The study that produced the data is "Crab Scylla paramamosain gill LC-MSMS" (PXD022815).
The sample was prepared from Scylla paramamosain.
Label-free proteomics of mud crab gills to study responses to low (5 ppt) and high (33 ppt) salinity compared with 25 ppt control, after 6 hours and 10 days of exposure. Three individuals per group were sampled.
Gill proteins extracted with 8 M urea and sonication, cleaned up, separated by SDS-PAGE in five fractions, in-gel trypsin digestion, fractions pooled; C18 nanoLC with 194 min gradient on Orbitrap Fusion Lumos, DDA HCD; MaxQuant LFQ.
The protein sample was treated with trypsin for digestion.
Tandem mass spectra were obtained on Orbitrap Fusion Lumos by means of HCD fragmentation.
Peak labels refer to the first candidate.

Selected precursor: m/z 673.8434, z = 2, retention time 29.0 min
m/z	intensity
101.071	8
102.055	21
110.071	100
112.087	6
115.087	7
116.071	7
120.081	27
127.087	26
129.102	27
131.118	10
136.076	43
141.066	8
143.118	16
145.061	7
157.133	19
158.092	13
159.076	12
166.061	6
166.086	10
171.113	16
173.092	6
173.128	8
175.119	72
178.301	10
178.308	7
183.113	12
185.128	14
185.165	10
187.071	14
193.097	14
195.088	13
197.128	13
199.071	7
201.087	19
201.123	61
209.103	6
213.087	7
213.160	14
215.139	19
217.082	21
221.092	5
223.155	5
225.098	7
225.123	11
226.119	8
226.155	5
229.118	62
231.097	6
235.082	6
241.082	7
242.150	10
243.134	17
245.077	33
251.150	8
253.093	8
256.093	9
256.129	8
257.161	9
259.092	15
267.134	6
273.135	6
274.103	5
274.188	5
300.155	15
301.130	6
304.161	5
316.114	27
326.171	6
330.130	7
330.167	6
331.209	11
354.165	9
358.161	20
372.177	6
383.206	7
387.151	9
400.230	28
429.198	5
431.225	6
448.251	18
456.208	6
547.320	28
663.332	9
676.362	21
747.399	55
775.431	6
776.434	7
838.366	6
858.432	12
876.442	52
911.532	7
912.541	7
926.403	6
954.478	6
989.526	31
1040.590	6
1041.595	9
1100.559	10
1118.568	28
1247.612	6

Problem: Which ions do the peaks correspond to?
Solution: [(175.12, "y1"), (274.19, "y2"), (448.25, "y4"), (547.32, "y5"), (676.36, "y6"), (747.40, "y7"), (876.44, "y8"), (989.53, "y9"), (1118.57, "y10"), (1247.61, "y11"), (229.12, "b2"), (358.16, "b3"), (158.09, "y1-NH3"), (257.16, "y2-NH3"), (431.23, "y4-NH3"), (858.43, "y8-H2O"), (1100.56, "y10-H2O"), (201.12, "a2"), (330.17, "a3"), (300.16, "internal AEV"), (330.13, "internal EAE"), (354.17, "internal EEL-H2O"), (372.18, "internal EEL"), (429.20, "internal EAEV"), (102.06, "E immonium"), (112.09, "R-NH3 immonium")]

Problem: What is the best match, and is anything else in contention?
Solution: VEELEAEVSSVR
Estimated confidence: 0.99

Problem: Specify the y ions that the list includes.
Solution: y1, y2, y4, y5, y6, y7, y8, y9, y10 and y11.